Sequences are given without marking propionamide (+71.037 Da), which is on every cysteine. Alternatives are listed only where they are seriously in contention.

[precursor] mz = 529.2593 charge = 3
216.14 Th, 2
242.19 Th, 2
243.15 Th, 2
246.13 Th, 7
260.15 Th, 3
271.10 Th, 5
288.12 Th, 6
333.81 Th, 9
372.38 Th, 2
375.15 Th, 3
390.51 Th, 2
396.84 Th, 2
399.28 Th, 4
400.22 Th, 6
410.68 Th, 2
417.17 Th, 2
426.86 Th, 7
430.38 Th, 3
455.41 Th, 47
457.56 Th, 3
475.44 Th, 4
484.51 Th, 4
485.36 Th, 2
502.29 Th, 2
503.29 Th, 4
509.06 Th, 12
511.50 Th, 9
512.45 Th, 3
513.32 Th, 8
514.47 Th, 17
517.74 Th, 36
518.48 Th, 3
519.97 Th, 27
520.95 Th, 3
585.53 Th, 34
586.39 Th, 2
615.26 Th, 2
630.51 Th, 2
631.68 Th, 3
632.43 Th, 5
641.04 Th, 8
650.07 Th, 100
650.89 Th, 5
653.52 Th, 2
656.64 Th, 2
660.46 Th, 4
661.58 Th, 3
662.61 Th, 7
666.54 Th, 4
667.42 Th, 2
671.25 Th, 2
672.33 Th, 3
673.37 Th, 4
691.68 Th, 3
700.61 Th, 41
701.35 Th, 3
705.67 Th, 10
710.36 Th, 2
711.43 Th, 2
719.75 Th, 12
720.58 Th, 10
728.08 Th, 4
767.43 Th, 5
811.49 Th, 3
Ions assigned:
246.13	y2 +AR
375.15	y3 +E
503.29	y4 +K
333.81	y5++ +Y
426.86	y7++ +GE
455.41	y8++ +G
585.53	y10++ +LF
650.07	y11++ +E
700.61	y12++ +T
288.12	b2 +WT
417.17	b3 +E
519.97	y9-H2O++
Peptide candidates:
1) WTELFGGEYKEAR: secure, 99%
Molecular formula: C73H104N18O22
Bonds covered: 9 of 12
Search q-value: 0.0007
Precursor neutral mass: 1584.756 Da
Order not fixed by the main ion series: L4-F5, G7-E8, A12-R13

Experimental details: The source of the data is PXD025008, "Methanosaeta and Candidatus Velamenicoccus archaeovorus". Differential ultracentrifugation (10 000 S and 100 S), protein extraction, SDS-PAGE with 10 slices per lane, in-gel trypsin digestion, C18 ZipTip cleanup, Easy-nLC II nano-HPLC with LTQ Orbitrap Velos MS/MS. Sample conditions: run type: fraction series; organism: Methanosaeta and Candidatus Velamenicoccus archaeovorus (enrichment culture); material: cells; medium: methanogenic medium with limonene as carbon source; extract: 10 000 S pellet (10kS cells); fraction: gel slice 10. Digestion enzyme: trypsin. Instrument: LTQ Orbitrap Velos; fragmentation: CID. Low-resolution MS/MS; allow 0.5 m/z on fragment masses.